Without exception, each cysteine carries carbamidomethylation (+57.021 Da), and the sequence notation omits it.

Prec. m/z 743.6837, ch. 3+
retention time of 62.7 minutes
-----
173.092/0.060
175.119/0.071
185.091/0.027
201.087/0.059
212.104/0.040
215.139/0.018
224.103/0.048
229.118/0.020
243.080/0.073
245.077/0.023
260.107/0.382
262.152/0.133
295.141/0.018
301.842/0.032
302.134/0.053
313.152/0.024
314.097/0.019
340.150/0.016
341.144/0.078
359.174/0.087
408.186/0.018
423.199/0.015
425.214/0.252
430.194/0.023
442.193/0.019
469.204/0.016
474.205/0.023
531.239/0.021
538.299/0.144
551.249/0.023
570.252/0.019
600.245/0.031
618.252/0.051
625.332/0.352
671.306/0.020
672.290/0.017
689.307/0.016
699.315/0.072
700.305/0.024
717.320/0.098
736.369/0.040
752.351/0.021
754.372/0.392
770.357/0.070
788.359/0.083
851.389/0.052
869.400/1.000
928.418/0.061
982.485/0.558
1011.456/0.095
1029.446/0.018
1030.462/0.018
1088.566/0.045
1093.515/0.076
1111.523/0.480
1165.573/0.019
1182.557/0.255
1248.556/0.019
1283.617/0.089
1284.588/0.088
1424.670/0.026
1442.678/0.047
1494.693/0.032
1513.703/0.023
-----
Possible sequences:
* MQVDGSVAGTTAEIDESLYSR (confidence 99%)
Formula: C92H149N25O37S | Monoisotopic mass: 2228.0267 Da | Explained intensity: 86% | Bond coverage: 17 of 20 | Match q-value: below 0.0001 | Protein's organism: Sordaria macrospora | Precursor neutral mass: 2228.029 Da
Fragment ions: 173.092 [int TA], 175.119 [y1], 201.087 [int AE], 229.118 [int ID], 243.080 [b2-NH3], 245.077 [int DE], 260.107 [b2], 262.152 [y2], 302.134 [int TAE], 359.174 [b3], 408.186 [y3-NH3], 425.214 [y3], 474.205 [b4], 538.299 [y4], 600.245 [b6-H2O], 618.252 [b6], 625.332 [y5], 699.315 [b7-H2O], 700.305 [b7-NH3], 717.320 [b7], 736.369 [y6-H2O], 754.372 [y6], 770.357 [b8-H2O], 788.359 [b8], 851.389 [y7-H2O], 869.400 [y7], 928.418 [b10-H2O], 982.485 [y8], 1030.462 [b11-NH3], 1093.515 [y9-H2O], 1111.523 [y9], 1182.557 [y10], 1283.617 [y11], 1424.670 [y13-NH3], 1494.693 [y14-H2O]

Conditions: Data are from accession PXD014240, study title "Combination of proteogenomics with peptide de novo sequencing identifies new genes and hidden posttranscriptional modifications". Organism(s): Sordaria macrospora. Sample conditions: strain: R19027 (wild type); genotype: wild type; genome: PRJNA391581; material: mycelium; time: 7 days; medium: BMM liquid medium; method: trypsin digestion, pH 8. Peptides were generated by digestion with trypsin.